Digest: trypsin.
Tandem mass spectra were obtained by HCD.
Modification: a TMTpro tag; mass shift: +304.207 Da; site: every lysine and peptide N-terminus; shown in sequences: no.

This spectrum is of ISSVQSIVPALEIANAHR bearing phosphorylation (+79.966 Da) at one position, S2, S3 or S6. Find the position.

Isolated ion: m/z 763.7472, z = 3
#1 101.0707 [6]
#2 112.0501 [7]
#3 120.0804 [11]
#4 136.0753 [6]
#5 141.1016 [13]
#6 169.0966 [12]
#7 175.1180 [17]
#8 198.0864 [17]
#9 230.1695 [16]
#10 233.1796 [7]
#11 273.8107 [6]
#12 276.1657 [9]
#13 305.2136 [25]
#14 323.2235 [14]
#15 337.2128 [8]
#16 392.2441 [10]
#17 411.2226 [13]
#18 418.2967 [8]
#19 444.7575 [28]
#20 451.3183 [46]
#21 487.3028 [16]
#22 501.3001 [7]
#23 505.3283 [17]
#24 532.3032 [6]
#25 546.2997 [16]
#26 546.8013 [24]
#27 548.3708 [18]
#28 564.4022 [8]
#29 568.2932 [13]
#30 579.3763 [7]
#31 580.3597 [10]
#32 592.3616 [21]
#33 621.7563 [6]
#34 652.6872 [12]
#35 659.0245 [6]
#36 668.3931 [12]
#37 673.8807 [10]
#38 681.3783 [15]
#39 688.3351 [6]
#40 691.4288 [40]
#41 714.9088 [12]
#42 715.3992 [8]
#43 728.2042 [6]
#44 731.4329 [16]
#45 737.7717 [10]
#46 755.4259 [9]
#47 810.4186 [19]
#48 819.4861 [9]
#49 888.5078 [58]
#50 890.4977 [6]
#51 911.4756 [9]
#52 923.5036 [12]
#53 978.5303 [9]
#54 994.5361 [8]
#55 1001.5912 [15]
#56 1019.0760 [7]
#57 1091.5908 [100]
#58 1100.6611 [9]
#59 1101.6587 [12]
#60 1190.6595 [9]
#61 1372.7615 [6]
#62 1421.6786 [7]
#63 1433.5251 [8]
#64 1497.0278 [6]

ISSVQS[+79.9663]IVPALEIANAHR, modified at S6. The modification must be on S6, not on S3, to fit b3 at 592.3616, b4 at 691.4288 and b5 at 819.4861. S6 accounts for b2 at 505.3283, b3 at 592.3616 and b4 at 691.4288, which S2 cannot do.

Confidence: near certain
Assigned peaks: y1 (175.1180) | y5 (568.2932) | y6 (681.3783) | y7 (810.4186) | y8 (923.5036) | y9 (994.5361) | y10 (1091.5908) | y10(2+) (546.2997) | y11 (1190.6595) | b1 (418.2967) | b2 (505.3283) | b3 (592.3616) | b4 (691.4288) | b5 (819.4861) | y13-H3PO4 (1372.7615) | b6-H3PO4 (888.5078) | b7-H3PO4 (1001.5912) | b8-H3PO4 (1100.6611) | int(PA-CO) (141.1016) | int(PA) (169.0966) | int(PALE) (411.2226) | Q immonium (101.0707) | whole tag (305.2136) | b8-H3PO4 iso1 (1101.6587)